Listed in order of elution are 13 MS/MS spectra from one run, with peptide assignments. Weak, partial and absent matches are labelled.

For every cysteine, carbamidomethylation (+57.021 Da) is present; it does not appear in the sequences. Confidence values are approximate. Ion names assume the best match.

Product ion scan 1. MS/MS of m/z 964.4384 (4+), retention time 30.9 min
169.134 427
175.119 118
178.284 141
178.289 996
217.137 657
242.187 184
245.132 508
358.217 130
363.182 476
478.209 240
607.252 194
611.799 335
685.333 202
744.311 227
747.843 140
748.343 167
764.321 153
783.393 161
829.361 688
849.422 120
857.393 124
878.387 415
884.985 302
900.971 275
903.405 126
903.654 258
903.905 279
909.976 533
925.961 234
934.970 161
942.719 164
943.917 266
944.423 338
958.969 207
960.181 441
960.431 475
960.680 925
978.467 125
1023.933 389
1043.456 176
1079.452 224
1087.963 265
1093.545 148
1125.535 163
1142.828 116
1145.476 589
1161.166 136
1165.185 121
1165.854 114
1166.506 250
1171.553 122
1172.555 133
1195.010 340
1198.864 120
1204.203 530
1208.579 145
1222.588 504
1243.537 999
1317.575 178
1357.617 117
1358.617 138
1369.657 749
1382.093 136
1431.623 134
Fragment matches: y1 (175.119) | y3 (363.182) | y4 (478.209) | y5 (607.252) | y6 (744.311) | y7 (857.393) | y8 (944.423) | y10 (1171.553) | y12 (1357.617) | y13++ (747.843) | y16++ (943.917) | y17++ (1023.933) | y18++ (1087.963) | y19++ (1145.476) | y20++ (1195.010) | y21++ (1243.537) | y21+++ (829.361) | y29+++ (1142.828) | y30+++ (1166.506) | y31+++ (1204.203) | y31++++ (903.405) | b2 (245.132) | b3 (358.217) | b10 (1093.545) | b11 (1222.588) | b11++ (611.799) | b12 (1369.657) | b12++ (685.333) | b14++ (783.393) | y18-NH3++ (1079.452) | a2 (217.137) | parent-NH3++++ (960.181) | y13++ 13C (748.343) | y31++++ 13C (903.654) | y31++++ 13C2 (903.905) | parent-NH3++++ 13C (960.431) | parent-NH3++++ 13C2 (960.680) | y10 13C (1172.555) | y12 13C (1358.617)
Likeliest peptide: LMLANGQHEVEFPVDQCMNFHADNLSLHEN(deam)GMR - very high

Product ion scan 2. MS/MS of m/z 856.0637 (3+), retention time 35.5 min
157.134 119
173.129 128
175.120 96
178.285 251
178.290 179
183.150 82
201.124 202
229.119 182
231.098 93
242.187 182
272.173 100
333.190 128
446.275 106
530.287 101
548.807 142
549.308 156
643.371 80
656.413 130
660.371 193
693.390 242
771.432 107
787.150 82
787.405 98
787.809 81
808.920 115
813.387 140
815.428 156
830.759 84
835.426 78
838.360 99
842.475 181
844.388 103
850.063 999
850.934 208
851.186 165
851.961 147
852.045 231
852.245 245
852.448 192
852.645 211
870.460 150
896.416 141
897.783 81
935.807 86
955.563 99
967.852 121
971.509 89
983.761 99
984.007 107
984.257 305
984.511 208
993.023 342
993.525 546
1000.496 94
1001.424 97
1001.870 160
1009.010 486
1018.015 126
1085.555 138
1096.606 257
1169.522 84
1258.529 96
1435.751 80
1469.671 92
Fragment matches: y1 (175.120) | y4 (530.287) | y5 (643.371) | y6 (771.432) | y7 (842.475) | y8 (971.509) | y9 (1085.555) | y15++ (896.416) | b10-H2O (1169.522) | parent-H2O+++ (850.063)
Likeliest peptide: EPYQEKPGEEYMNEAQLAHFR - high

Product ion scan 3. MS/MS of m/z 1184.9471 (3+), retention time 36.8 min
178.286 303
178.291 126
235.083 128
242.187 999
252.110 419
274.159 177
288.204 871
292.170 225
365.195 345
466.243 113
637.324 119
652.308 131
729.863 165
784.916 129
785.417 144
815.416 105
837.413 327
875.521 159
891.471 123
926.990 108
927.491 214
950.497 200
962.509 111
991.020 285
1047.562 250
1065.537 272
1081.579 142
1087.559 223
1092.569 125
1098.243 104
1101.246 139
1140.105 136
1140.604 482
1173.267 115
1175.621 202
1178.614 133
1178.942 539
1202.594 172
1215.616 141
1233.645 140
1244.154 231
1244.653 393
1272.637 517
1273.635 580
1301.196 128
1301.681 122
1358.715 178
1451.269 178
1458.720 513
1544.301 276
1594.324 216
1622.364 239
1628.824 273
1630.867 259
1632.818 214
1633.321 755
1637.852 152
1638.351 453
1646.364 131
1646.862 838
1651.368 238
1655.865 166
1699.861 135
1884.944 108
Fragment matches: y2 (288.204) | y7 (837.413) | y8 (950.497) | y9 (1087.559) | y10 (1215.616) | y11 (1272.637) | y12 (1458.720) | y12++ (729.863) | y14 (1628.824) | y15 (1699.861) | y17 (1884.944) | y21++ (1140.105) | y22++ (1175.621) | y23++ (1244.154) | y30++ (1594.324) | b2 (252.110) | b3 (365.195) | b4 (466.243) | b6 (652.308) | b10 (1065.537) | b11 (1202.594) | b12 (1273.635) | b15++ (784.916) | b17++ (891.471) | b18++ (926.990) | b19++ (962.509) | b20++ (991.020) | b21++ (1047.562) | b22++ (1140.604) | b25++ (1301.681) | b31++ (1632.818) | b2-NH3 (235.083) | parent-H2O+++ (1178.614) | parent-NH3+++ (1178.942) | b15++ 13C (785.417) | b18++ 13C (927.491) | y23++ 13C (1244.653) | b31++ 13C (1633.321)
Likeliest peptide: NHLTGETQALHAPVVVNAAGIWGQHIAEYADLR at M+1 - very high

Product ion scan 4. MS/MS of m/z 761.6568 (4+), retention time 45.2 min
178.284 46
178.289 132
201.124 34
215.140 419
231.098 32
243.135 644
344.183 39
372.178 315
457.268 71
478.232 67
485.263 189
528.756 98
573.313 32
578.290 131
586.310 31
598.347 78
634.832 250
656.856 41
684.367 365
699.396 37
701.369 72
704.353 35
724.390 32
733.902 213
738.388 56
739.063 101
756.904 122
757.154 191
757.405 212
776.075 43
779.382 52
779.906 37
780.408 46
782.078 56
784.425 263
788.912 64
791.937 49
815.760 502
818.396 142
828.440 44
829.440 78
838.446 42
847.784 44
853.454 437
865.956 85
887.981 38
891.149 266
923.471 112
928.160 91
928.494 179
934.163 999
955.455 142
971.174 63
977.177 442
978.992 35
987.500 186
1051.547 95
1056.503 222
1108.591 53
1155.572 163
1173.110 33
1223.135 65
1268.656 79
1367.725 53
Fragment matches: y5 (573.313) | y6 (704.353) | y7 (818.396) | y8 (955.455) | y8++ (478.232) | y9 (1056.503) | y9++ (528.756) | y10 (1155.572) | y10++ (578.290) | y11 (1268.656) | y11++ (634.832) | y12 (1367.725) | y12++ (684.367) | y13++ (733.902) | y14++ (784.425) | y15++ (865.956) | y16++ (923.471) | y17++ (987.500) | y18++ (1051.547) | y18+++ (701.369) | y19+++ (739.063) | y20+++ (782.078) | y21++ (1223.135) | y21+++ (815.760) | y22+++ (853.454) | y23+++ (891.149) | y24+++ (934.163) | y25+++ (977.177) | b2 (243.135) | b3 (372.178) | b4 (485.263) | b5 (598.347) | b6 (699.396) | b7 (828.440) | b11++ (656.856) | b12++ (738.388) | b13++ (788.912) | b14++ (838.446) | b15++ (887.981) | y17-NH3++ (978.992) | b13-H2O++ (779.906) | b14-H2O++ (829.440) | a2 (215.140) | a3 (344.183) | a4 (457.268) | parent-H2O++++ (756.904) | parent-NH3++++ (757.154) | TV internal (201.124) | TE internal (231.098) | parent-NH3++++ 13C (757.405) | b13-H2O++ 13C (780.408)
Likeliest peptide: IEELITELKQDYTVVIVTHNMQQAAR at M+1 - very high

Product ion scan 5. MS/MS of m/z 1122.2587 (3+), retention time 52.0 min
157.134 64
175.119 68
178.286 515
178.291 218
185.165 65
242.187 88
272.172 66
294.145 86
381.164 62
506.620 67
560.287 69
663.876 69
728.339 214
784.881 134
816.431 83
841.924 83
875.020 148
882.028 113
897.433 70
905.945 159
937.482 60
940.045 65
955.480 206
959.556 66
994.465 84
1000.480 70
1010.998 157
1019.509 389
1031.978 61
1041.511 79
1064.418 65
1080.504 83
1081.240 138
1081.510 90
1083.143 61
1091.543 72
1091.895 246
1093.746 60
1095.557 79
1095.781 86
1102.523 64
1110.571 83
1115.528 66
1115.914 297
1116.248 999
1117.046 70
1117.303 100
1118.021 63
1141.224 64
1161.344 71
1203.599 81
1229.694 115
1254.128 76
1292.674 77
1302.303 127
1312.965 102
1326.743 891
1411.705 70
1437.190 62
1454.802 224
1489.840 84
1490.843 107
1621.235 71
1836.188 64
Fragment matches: y1 (175.119) | y9 (959.556) | y12 (1229.694) | y13 (1326.743) | y13++ (663.876) | y14 (1454.802) | b13++ (728.339) | b14++ (784.881) | b16++ (905.945) | b17++ (955.480) | b18++ (1019.509) | b16-NH3++ (897.433) | b18-NH3++ (1010.998) | parent-H2O+++ (1115.914) | parent-NH3+++ (1116.248)
Likeliest peptide: QHGHEEFIYLSGGILEVQPGNVTVLADTAIR at M+1 - high

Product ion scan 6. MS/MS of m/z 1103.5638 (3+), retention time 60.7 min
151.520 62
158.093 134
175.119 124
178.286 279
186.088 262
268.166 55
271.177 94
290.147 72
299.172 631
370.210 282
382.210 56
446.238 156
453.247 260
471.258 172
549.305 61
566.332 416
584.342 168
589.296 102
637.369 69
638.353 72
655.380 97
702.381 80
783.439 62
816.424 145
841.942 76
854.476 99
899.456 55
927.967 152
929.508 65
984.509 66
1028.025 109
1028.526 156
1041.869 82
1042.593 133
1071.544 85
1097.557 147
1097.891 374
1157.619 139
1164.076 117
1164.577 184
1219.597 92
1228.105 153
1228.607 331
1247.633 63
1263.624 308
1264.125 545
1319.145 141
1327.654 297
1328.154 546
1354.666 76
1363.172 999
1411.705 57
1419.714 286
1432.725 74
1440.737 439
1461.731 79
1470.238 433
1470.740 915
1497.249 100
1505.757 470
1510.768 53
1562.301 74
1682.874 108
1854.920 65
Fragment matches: y1 (175.119) | y2 (290.147) | y4 (446.238) | y5 (589.296) | y6 (702.381) | y7 (816.424) | y8 (929.508) | y9 (1042.593) | y10 (1157.619) | y13 (1440.737) | y15 (1682.874) | y15++ (841.942) | y16++ (899.456) | y17 (1854.920) | y17++ (927.967) | y18++ (984.509) | y19++ (1028.025) | y21++ (1164.076) | y22++ (1228.105) | y23++ (1263.624) | y24++ (1327.654) | y25++ (1363.172) | y26++ (1419.714) | y27++ (1470.238) | y28++ (1505.757) | y29++ (1562.301) | y29+++ (1041.869) | b2 (186.088) | b3 (299.172) | b4 (370.210) | b5 (471.258) | b6 (584.342) | b7 (655.380) | b8 (783.439) | b9 (854.476) | y22-NH3++ (1219.597) | y24-NH3++ (1319.145) | y25-NH3++ (1354.666) | y27-NH3++ (1461.731) | y28-NH3++ (1497.249) | b5-H2O (453.247) | b6-H2O (566.332) | b7-H2O (637.369) | b7-NH3 (638.353) | a2 (158.093) | a3 (271.177) | parent-H2O+++ (1097.557) | parent-NH3+++ (1097.891) | y19++ 13C (1028.526) | y21++ 13C (1164.577) | y22++ 13C (1228.607) | y23++ 13C (1264.125) | y24++ 13C (1328.154) | y27++ 13C (1470.740)
Likeliest peptide: NALATIAQAQEE(me)SLGDNKPADDLLNLE(me)GVDR - low or NALATIAQAQE(me)ESLGDNKPADDLLNLE(me)GVDR - low

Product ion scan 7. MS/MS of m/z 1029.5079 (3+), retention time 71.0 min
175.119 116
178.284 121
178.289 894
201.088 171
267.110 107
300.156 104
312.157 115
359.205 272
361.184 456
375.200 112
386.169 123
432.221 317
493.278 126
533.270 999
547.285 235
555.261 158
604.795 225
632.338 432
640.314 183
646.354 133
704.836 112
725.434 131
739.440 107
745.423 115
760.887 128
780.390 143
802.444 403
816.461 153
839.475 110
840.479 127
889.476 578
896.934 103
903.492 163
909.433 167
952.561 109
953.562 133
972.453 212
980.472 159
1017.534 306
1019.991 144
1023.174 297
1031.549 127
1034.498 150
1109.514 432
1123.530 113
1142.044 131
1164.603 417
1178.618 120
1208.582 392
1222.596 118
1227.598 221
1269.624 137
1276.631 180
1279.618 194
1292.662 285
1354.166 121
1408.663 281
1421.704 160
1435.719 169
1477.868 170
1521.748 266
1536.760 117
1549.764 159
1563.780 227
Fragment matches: no assignments
Likeliest peptide: none found

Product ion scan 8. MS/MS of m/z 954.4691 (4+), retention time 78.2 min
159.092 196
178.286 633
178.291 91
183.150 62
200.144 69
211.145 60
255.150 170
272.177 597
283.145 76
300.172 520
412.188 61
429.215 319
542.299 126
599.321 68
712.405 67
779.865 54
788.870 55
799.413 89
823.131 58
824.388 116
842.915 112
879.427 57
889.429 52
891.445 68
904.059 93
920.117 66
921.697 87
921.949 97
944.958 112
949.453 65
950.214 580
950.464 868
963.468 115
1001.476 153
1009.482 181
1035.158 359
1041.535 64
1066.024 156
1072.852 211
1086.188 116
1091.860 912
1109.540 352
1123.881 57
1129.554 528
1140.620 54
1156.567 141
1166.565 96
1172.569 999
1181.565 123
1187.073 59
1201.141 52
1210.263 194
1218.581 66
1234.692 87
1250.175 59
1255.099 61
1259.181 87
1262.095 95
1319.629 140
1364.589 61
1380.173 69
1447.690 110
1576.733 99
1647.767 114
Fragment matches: y6 (799.413) | y8 (1041.535) | y9 (1156.567) | y10 (1319.629) | y11 (1447.690) | y12 (1576.733) | y12++ (788.870) | y13 (1647.767) | y13++ (824.388) | y15++ (944.958) | y16++ (1009.482) | y17++ (1066.024) | y19++ (1187.073) | y22+++ (920.117) | y24+++ (1001.476) | y25+++ (1035.158) | y26+++ (1072.852) | y27+++ (1091.860) | y28+++ (1129.554) | y29+++ (1172.569) | y30+++ (1210.263) | b2 (300.172) | b3 (429.215) | b4 (542.299) | b5 (599.321) | b6 (712.405) | b14++ (842.915) | y12-H2O++ (779.865) | a2 (272.177) | parent-NH3++++ (950.214) | Imm-W (159.092) | parent-NH3++++ 13C (950.464)
Likeliest peptide: WLELGLTDEEKQNQLEQLAEQYDELKHE(-h2o)FEK - low or WLELGLTDEEKQNQLEQLAEQYDELKHEFE(-h2o)K - low or WLELGLTDEEKQNQLEQLAEQYDE(-h2o)LKHEFEK - very low

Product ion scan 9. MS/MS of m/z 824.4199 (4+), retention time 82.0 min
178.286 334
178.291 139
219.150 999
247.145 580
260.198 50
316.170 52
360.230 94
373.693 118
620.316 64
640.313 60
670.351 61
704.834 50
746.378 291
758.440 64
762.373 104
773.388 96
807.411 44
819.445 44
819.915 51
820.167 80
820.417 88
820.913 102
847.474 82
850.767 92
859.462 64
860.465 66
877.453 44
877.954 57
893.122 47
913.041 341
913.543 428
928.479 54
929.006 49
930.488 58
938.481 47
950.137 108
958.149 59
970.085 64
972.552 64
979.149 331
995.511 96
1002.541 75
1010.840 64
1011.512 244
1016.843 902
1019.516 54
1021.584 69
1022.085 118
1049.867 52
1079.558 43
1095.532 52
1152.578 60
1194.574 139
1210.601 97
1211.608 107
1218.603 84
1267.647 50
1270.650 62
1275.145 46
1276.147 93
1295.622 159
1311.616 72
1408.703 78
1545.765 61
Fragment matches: y2 (260.198) | y6 (746.378) | y6++ (373.693) | y7 (859.462) | y10 (1194.574) | y11 (1295.622) | y12 (1408.703) | y13 (1545.765) | y13++ (773.388) | y17++ (1011.512) | y25+++ (950.137) | y26+++ (979.149) | y27+++ (1016.843) | y28+++ (1049.867) | b2 (247.145) | b3 (360.230) | b14++ (762.373) | b20++ (1079.558) | b22++ (1218.603) | b23++ (1275.145) | y15-NH3++ (877.954) | b21-NH3++ (1152.578) | a2 (219.150) | parent-H2O++++ (819.915) | parent-NH3++++ (820.167) | parent-NH3++++ 13C (820.417) | y7 13C (860.465)
Likeliest peptide: FVLSN(deam)GHGSM(ox)LIYSLLHLTGYDLPMEELK - moderate

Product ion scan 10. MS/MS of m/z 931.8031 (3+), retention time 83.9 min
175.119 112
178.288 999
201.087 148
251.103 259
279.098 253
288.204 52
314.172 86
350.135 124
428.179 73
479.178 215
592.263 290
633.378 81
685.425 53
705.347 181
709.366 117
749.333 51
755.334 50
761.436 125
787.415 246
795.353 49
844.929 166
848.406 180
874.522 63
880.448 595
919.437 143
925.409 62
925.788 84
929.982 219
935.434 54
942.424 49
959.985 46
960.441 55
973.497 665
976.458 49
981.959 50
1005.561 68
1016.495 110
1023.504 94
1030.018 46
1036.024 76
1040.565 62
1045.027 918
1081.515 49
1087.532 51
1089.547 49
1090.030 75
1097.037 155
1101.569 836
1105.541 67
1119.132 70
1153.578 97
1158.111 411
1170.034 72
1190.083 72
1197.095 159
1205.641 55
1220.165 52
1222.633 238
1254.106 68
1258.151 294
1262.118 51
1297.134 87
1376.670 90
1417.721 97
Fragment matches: y1 (175.119) | y2 (288.204) | y5 (633.378) | y6 (761.436) | y7 (874.522) | y8 (1005.561) | y10 (1205.641) | y12 (1417.721) | y12++ (709.366) | y13++ (787.415) | y14++ (844.929) | y15++ (880.448) | y16++ (929.982) | y17++ (973.497) | y18++ (1045.027) | y19++ (1101.569) | y20++ (1158.111) | y21++ (1222.633) | y22++ (1258.151) | b2 (279.098) | b3 (350.135) | b4 (479.178) | b5 (592.263) | b6 (705.347) | b7 (848.406) | b8 (935.434) | b10 (1105.541) | b12 (1376.670) | b17++ (960.441) | y18-H2O++ (1036.024) | b9-H2O (1016.495) | b10-H2O (1087.532) | a2 (251.103) | parent-H2O+++ (925.788) | AE internal (201.087) | AEL internal (314.172)
Likeliest peptide: DYAELLE(me)SVADRPDAEMLQTMLLR - high

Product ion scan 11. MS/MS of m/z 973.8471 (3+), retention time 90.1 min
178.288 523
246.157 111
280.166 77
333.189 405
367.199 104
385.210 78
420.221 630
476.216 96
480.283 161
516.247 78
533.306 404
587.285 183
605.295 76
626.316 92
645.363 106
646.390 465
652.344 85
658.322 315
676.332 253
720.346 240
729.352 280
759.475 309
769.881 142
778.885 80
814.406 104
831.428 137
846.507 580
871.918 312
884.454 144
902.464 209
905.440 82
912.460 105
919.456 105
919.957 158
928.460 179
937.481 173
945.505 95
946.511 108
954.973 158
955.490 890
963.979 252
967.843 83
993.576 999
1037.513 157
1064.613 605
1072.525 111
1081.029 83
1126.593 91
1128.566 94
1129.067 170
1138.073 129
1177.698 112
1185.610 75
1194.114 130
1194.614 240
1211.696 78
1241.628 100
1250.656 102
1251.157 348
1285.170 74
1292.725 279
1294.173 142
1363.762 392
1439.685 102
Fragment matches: b10 (1072.525) | y7-H2O++ (385.210) | b16-H2O++ (884.454) | b17-H2O++ (919.957) | parent-NH3+++ (967.843)
Likeliest peptide: ISELSEGQIDTLRDEVAKFVVEGDLR at M+1 - very low or VPHPAYGNARIPAYEM(ox)IRFSVNIMR at M+1 - very low

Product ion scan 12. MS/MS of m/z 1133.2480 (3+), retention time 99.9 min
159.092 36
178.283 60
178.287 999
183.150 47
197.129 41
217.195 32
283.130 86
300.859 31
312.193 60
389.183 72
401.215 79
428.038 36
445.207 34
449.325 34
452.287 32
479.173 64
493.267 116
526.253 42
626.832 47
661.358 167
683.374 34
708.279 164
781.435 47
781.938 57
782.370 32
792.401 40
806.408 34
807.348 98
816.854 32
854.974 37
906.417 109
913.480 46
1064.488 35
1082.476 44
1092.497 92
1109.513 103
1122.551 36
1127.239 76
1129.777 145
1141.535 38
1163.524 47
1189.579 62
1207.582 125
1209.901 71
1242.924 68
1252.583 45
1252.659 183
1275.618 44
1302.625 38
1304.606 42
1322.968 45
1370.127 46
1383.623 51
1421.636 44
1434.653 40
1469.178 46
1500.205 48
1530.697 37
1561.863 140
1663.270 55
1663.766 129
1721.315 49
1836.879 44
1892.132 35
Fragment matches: y3 (401.215) | y8 (913.480) | y11 (1252.659) | y11++ (626.832) | y12++ (683.374) | y14 (1561.863) | y14++ (781.435) | y15++ (854.974) | b10 (1163.524) | b16 (1836.879) | parent-H2O+++ (1127.239) | Imm-W (159.092) | y14++ 13C (781.938)
Likeliest peptide: SLFQSMPDAWGIDQLFPVLPLEGLDQVPER - high

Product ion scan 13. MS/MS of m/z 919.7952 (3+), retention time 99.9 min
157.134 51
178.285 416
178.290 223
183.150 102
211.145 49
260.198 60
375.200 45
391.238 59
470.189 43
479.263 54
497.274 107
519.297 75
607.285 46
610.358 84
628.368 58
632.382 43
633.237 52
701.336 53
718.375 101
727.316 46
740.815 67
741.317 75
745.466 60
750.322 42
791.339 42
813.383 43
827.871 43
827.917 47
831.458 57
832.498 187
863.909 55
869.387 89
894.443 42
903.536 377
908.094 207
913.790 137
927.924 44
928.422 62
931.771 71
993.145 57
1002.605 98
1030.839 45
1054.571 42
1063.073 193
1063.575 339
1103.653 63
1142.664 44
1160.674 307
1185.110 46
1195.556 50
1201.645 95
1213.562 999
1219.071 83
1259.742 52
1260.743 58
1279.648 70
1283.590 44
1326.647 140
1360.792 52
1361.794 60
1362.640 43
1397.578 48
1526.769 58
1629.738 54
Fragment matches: y2 (260.198) | y3 (391.238) | y4 (519.297) | y5 (632.382) | y6 (745.466) | y7 (832.498) | y8 (903.536) | y9 (1002.605) | y10 (1103.653) | y11 (1160.674) | y12 (1259.742) | y13 (1360.792) | y20++ (1063.073) | y22++ (1185.110) | b6 (633.237) | b13 (1397.578) | y11-H2O (1142.664) | parent-H2O+++ (913.790) | y20++ 13C (1063.575) | y12 13C (1260.743) | y13 13C (1361.794)
Likeliest peptide: EASTDEPGVNDLFTVGTVASILQMLK + a sodium ion in place of a proton (+21.982 Da) (site open) - high

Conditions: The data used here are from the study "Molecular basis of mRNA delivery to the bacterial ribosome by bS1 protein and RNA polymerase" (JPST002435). Origin (species): Escherichia coli. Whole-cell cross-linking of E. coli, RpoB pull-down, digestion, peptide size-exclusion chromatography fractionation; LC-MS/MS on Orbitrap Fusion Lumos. Sample details: fraction: peptide SEC fraction 6. The protein sample was treated with trypsin for digestion. MS/MS on Orbitrap Fusion Lumos, fragmentation by HCD.